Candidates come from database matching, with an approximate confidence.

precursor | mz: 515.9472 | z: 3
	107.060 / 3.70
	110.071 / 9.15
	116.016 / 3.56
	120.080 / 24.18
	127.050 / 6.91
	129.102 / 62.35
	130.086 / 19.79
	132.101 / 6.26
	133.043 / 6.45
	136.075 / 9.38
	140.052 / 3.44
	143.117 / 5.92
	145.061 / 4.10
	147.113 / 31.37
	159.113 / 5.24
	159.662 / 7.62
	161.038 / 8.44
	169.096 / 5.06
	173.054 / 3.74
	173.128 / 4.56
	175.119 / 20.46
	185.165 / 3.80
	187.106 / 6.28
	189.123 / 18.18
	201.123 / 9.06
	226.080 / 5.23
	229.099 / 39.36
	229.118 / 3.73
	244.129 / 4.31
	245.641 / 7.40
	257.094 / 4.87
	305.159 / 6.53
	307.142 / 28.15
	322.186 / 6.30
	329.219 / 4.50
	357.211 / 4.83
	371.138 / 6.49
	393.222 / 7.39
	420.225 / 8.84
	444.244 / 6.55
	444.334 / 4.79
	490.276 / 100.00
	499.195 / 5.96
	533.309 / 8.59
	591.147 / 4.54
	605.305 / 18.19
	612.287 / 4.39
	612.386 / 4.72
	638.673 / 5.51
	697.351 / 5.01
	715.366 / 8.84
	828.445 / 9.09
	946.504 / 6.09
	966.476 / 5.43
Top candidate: GDVSLKDIIDPAFR 99%
Mods: none; Mass error: -0.1 ppm; Backbone bonds with an ion: 9 of 13; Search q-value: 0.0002; Organism: Homo sapiens; Stretches of unproven order: G1-D2, V3-K6
Peak labels: 175.12 -> y1, 322.19 -> y2, 393.22 -> y3, 490.28 -> y4, 245.64 -> y4++, 605.31 -> y5, 946.50 -> y8, 173.05 -> b2, 715.37 -> b7, 828.45 -> b8, 305.16 -> y2-NH3, 697.35 -> b7-H2O, 145.06 -> a2, 244.13 -> a3, 329.22 -> SLK internal, 357.21 -> LKD internal, 444.24 -> SLKD internal, 120.08 -> imm F

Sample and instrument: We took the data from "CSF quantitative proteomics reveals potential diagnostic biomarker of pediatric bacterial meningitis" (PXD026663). Taxon: Homo sapiens. Experimental condition: material: cerebrospinal fluid. Cleaved with trypsin. Mass spectrometer used: Q Exactive. Fragment peaks have been charge-reduced to 1+ wherever their charge could be determined.